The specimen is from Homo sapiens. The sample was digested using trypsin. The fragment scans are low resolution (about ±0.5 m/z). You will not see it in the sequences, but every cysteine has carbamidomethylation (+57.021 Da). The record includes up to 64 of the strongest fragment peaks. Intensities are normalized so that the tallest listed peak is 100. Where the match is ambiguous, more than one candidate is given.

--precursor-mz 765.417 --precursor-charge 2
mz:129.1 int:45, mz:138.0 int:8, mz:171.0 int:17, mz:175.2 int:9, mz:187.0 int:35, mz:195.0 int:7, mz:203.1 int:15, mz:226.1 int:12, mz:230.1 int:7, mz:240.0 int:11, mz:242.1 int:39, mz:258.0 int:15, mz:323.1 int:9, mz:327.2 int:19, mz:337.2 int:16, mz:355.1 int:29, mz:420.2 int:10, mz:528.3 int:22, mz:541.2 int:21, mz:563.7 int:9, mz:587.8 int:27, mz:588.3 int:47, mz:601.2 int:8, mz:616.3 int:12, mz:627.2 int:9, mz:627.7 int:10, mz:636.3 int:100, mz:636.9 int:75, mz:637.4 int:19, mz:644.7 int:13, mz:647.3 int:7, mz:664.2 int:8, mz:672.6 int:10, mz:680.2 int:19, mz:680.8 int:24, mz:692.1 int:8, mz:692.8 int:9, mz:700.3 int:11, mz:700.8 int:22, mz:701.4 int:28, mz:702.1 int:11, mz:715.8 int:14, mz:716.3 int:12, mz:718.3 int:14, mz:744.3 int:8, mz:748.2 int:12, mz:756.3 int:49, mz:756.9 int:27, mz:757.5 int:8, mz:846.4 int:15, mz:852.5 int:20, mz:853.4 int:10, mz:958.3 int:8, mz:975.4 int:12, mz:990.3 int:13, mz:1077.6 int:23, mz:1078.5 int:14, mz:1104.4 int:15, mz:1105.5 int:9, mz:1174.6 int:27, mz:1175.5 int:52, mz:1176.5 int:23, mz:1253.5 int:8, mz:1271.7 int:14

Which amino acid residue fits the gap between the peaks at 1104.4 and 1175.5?
The gap is 71.1, which matches alanine (A), residue mass 71.0.

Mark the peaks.
129.1 y1-H2O, 171.0 b2, 242.1 b3, 258.0 y2-H2O, 327.2 a4, 337.2 b4-H2O, 355.1 b4, 588.3 y10^2+, 644.7 y11^2+, 700.3 y6-H2O, 701.4 y6-NH3, 715.8 y13^2+, 718.3 y6, 756.3 prec-H2O^2+, 846.4 y7, 958.3 y8-NH3, 975.4 y8, 1104.4 y9, 1105.5 y9 isotope, 1175.5 y10, 1176.5 y10 isotope, 1271.7 y11-NH3

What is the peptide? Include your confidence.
{"VAALAEEKSRAQEK": "firm"}

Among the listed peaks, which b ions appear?
b2, b3 and b4.

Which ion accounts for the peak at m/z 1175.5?
The ion y10 accounts for m/z 1175.5: the last 10 residues (AEEKSRAQEK), charge 1+.

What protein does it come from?
Periplakin (PPL, O60437), residues 1038 to 1051.